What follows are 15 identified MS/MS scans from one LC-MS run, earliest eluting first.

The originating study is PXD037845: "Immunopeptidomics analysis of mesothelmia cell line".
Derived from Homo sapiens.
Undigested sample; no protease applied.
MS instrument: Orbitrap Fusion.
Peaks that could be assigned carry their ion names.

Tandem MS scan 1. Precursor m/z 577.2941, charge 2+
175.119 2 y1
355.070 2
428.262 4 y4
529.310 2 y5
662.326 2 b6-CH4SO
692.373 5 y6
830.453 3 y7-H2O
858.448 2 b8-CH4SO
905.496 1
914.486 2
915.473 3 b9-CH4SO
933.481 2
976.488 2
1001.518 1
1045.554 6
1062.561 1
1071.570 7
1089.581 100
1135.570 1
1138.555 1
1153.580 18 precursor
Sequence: ASM(ox)RYTPVGR
Reliability: probable
Lower-ranked matches: n/a
Backbone bonds with an ion: 4 of 9
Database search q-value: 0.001
Neutral mass: 1152.574 Da

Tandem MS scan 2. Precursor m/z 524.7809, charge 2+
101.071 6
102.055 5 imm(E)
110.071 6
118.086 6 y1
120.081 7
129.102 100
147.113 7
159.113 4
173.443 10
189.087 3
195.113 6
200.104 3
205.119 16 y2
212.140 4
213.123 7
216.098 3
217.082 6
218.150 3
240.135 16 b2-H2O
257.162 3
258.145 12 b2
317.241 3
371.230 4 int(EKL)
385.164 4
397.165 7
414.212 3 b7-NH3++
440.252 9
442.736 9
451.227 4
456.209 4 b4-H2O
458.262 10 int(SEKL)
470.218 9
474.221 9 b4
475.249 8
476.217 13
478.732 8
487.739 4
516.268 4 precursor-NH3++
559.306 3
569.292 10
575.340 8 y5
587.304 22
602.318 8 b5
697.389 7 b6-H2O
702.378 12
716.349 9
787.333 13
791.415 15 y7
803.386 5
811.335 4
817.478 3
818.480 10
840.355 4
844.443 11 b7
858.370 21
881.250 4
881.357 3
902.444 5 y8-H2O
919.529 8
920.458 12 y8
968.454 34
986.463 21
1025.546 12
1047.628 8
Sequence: KESEKLESV
Reliability: confident
Lower-ranked matches: n/a
Backbone bonds with an ion: 6 of 8
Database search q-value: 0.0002
Neutral mass: 1047.547 Da

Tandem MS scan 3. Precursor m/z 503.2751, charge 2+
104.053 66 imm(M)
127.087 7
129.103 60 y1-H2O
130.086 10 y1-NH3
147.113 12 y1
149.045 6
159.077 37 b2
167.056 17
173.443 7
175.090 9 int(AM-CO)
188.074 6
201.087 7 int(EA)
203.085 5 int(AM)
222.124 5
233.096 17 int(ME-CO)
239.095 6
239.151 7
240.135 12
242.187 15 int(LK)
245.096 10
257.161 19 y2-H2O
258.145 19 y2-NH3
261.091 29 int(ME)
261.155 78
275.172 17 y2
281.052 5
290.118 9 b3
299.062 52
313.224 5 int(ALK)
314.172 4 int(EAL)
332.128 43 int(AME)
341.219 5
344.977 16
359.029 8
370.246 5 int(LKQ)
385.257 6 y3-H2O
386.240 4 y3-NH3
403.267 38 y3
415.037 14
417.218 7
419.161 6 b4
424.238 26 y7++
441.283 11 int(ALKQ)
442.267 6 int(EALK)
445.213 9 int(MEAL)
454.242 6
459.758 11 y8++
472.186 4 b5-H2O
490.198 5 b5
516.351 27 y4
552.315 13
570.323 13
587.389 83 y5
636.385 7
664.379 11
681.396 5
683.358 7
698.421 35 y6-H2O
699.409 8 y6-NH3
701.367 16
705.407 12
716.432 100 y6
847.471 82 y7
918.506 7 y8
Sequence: SAMEALKQK
Reliability: confident
Lower-ranked matches: n/a
Backbone bonds with an ion: 8 of 8
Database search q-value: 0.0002
Neutral mass: 1004.536 Da

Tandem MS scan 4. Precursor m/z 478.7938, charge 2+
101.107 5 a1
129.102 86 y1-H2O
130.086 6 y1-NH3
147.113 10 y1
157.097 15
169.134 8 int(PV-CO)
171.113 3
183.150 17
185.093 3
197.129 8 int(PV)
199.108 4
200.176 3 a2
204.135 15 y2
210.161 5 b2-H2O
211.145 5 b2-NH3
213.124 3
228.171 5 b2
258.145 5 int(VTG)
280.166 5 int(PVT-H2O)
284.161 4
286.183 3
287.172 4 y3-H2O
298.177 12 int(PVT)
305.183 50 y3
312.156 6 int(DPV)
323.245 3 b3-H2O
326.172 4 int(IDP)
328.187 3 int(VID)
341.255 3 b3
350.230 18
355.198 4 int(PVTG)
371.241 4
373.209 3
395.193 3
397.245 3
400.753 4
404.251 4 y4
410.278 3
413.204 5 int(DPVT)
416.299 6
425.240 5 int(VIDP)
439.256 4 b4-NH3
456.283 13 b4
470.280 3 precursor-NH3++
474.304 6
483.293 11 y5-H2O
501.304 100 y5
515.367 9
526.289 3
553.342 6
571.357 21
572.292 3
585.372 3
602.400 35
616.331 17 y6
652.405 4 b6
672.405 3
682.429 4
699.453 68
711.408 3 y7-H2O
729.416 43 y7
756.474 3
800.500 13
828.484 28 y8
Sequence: KVIDPVTGK
Reliability: confident
Lower-ranked matches: n/a
Backbone bonds with an ion: 8 of 8
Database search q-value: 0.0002
Neutral mass: 955.573 Da

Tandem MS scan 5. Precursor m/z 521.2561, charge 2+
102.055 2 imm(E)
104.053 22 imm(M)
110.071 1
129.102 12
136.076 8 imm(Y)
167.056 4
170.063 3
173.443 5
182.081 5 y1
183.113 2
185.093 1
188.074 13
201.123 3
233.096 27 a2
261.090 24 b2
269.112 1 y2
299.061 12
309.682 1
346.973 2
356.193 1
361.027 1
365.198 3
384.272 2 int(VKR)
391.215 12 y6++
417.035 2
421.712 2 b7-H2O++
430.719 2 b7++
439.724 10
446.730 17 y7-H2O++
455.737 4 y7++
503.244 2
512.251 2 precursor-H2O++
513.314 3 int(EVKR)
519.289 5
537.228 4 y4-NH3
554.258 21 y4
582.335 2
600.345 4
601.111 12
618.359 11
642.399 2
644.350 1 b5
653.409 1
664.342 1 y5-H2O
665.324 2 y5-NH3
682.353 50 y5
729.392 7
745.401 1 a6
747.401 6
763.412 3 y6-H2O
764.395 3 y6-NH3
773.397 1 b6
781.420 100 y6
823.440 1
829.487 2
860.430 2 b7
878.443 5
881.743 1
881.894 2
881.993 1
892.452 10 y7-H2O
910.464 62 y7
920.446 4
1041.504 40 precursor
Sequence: MEVKRESY
Reliability: confident
Lower-ranked matches: n/a
Backbone bonds with an ion: 7 of 7
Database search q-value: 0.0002
Neutral mass: 1040.498 Da

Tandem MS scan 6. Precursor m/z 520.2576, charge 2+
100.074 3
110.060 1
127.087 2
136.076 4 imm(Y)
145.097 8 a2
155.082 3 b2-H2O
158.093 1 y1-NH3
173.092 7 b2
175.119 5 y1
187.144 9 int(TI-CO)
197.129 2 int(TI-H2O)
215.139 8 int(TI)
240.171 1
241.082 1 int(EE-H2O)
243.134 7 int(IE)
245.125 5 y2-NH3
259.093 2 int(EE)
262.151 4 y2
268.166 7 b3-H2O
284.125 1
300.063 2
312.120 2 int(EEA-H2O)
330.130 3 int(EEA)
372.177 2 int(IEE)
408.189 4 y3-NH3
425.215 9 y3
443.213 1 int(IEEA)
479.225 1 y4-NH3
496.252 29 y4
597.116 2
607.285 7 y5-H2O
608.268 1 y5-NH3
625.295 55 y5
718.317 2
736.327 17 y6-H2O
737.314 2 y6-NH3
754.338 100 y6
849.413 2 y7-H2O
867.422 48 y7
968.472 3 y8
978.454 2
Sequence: ATIEEAYSR
Reliability: confident
Lower-ranked matches: n/a
Backbone bonds with an ion: 8 of 8
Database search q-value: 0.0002
Neutral mass: 1038.501 Da

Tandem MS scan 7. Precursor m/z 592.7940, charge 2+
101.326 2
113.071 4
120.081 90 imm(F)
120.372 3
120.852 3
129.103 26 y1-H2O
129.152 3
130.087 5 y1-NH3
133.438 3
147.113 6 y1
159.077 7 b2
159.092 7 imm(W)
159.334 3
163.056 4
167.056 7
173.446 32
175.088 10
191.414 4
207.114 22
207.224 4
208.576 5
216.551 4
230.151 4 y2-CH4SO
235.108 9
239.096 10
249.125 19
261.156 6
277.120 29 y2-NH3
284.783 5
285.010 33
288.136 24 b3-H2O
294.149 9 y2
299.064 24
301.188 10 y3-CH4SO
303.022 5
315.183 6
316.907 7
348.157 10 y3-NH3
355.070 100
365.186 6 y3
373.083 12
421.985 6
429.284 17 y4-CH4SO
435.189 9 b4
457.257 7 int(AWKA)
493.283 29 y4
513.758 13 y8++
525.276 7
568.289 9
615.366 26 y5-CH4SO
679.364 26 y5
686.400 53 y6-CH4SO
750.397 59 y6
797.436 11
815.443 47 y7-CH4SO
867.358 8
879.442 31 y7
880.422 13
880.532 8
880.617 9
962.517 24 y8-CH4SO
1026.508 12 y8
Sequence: ASFEAWKAM(ox)K
Reliability: confident
Lower-ranked matches: n/a
Backbone bonds with an ion: 8 of 9
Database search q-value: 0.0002
Neutral mass: 1183.573 Da

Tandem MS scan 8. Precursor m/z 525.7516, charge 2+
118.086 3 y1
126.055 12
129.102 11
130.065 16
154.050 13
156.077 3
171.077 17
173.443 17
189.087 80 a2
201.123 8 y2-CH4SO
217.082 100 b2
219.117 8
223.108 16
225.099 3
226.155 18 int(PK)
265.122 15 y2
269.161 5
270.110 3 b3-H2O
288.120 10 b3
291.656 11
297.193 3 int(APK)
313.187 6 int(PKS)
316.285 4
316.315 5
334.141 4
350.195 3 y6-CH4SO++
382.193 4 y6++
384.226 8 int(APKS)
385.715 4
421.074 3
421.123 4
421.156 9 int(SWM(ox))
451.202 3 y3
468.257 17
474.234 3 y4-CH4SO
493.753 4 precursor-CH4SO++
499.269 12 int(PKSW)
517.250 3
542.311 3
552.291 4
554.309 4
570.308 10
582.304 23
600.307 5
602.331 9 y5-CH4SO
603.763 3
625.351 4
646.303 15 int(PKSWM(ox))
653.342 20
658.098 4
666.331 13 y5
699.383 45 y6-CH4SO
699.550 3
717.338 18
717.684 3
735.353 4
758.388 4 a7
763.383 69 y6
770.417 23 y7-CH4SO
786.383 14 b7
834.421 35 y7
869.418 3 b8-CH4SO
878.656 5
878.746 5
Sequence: SEAPKSWM(ox)V
Reliability: confident
Lower-ranked matches: n/a
Backbone bonds with an ion: 6 of 8
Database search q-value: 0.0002
Neutral mass: 1049.489 Da

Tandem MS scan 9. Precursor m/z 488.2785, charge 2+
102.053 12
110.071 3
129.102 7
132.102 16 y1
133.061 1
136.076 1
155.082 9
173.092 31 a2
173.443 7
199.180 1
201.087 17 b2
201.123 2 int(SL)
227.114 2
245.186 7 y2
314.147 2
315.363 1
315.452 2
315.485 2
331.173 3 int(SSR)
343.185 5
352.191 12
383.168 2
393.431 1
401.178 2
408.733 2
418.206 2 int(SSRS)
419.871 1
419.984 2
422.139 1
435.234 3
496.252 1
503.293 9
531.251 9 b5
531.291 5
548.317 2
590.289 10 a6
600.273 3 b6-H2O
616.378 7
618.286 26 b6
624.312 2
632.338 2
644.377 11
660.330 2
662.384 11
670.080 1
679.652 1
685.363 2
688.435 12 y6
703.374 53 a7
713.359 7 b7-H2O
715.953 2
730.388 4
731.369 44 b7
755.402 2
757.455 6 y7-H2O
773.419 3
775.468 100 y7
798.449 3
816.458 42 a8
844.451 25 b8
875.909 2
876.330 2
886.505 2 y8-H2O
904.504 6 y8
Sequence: AESSRSLLI
Reliability: confident
Lower-ranked matches: n/a
Backbone bonds with an ion: 7 of 8
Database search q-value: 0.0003
Neutral mass: 974.542 Da

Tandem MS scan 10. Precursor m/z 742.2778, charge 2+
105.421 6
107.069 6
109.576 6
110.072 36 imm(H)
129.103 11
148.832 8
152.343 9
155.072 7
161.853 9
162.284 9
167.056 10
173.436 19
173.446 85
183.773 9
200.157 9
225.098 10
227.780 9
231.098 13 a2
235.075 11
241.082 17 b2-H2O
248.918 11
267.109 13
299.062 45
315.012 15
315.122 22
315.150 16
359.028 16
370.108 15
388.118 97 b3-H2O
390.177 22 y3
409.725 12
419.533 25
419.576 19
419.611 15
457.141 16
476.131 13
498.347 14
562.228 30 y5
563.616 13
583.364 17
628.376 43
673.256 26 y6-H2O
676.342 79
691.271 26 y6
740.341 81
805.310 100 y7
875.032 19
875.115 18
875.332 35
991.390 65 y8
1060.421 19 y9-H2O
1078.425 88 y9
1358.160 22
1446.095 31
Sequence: EEM(ox)SWNEGDHSF
Reliability: confident
Lower-ranked matches: n/a
Backbone bonds with an ion: 6 of 11
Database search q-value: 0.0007
Neutral mass: 1482.541 Da

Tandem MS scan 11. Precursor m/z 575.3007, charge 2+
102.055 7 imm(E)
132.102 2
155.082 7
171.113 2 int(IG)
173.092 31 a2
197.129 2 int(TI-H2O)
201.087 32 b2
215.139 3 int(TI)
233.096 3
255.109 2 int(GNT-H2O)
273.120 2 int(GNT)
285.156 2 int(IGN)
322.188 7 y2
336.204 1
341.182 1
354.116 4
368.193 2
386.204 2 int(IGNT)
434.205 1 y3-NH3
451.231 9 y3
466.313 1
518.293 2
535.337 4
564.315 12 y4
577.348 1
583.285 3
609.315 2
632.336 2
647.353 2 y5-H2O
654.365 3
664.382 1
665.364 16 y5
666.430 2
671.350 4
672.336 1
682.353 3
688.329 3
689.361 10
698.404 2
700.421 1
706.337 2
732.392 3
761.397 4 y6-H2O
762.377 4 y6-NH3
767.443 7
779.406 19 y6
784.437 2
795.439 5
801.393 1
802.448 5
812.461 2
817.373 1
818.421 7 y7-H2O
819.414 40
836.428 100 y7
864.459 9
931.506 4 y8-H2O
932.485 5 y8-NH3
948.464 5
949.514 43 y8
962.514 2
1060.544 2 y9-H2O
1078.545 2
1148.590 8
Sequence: AEIGNTIERF
Reliability: confident
Lower-ranked matches: n/a
Backbone bonds with an ion: 7 of 9
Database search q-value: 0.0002
Neutral mass: 1148.587 Da

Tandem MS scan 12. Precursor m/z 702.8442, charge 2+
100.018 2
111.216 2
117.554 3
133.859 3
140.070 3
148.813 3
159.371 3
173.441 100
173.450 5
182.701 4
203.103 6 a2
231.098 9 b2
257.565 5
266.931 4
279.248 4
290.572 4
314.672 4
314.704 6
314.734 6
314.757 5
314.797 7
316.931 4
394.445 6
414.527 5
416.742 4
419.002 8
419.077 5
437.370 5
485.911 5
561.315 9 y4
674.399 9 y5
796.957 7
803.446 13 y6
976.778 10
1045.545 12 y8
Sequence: TEENQELVTRW
Reliability: confident
Lower-ranked matches: n/a
Backbone bonds with an ion: 5 of 10
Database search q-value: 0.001
Neutral mass: 1403.674 Da

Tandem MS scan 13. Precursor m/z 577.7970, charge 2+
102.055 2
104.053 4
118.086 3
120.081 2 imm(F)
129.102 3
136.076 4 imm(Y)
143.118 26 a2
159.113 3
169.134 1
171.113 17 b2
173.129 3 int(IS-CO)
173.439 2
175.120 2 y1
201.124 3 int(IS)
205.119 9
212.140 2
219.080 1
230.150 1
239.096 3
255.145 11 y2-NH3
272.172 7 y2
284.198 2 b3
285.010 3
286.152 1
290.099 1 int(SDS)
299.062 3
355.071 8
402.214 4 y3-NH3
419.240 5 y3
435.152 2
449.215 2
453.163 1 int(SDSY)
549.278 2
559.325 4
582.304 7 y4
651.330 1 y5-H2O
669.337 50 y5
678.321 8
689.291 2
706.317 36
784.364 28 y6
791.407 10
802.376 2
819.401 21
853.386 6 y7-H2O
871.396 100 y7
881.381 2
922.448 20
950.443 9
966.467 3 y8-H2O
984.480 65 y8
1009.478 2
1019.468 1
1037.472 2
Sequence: AVISDSYFPR
Reliability: confident
Lower-ranked matches: n/a
Backbone bonds with an ion: 8 of 9
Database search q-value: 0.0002
Neutral mass: 1153.579 Da
Likely interfering peptide: REYQELMSV [z=2] - 118.086 = y1 | 205.119 = y2 | 286.152 = b2 | 449.215 = b3 | 706.317 = b5 | 819.401 = b6 | 950.443 = b7 | 1037.472 = b8

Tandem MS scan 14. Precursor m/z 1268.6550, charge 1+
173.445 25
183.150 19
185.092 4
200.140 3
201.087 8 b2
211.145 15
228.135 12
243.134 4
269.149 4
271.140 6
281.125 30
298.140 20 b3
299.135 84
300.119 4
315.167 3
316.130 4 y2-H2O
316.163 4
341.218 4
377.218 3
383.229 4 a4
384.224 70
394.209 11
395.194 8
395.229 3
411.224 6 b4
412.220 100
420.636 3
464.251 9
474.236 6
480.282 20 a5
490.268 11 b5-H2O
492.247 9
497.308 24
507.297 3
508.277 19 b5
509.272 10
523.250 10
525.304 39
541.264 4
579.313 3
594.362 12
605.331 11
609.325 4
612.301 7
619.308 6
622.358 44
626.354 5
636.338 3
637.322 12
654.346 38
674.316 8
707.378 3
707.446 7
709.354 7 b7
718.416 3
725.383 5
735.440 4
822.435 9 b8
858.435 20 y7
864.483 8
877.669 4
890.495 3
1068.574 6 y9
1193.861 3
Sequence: AEPLPSNILEW
Reliability: probable
Lower-ranked matches: n/a
Backbone bonds with an ion: 6 of 10
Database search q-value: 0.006
Neutral mass: 1267.648 Da

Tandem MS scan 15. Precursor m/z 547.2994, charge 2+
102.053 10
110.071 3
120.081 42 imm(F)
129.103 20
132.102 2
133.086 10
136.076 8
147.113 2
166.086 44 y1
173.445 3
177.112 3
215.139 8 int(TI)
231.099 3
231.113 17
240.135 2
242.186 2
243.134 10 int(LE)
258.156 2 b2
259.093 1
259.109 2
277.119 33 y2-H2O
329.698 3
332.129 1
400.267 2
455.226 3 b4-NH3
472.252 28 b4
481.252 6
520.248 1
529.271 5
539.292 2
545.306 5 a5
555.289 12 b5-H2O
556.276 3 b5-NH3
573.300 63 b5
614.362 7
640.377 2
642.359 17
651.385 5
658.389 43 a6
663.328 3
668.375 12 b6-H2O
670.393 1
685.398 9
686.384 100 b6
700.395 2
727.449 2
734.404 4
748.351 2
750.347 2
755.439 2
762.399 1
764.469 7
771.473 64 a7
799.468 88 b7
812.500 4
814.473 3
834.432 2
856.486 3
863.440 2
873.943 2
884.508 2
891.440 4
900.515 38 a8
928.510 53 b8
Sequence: TRVDTILEF
Reliability: confident
Lower-ranked matches: n/a
Backbone bonds with an ion: 6 of 8
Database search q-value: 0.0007
Neutral mass: 1092.584 Da